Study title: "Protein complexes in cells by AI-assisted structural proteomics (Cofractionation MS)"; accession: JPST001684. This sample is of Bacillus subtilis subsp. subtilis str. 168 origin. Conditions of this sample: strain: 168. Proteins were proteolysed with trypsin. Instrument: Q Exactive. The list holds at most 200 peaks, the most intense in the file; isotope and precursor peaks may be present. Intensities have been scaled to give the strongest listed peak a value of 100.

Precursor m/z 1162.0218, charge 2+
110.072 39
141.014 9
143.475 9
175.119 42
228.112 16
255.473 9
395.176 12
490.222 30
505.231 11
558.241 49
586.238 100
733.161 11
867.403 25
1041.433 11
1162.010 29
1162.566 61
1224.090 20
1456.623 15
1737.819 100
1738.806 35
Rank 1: YNGGGHPLASGASIYSWDEADR - 60%
Measured neutral mass: 2322.029 Da
Assignments:
mz,ion
175.119,y1 +R
490.222,y4 +EAD
1041.433,y8
1456.623,y13
1737.819,y16 +PLA
586.238,b6
867.403,b9 +PLA
558.241,a6
110.072,imm(H)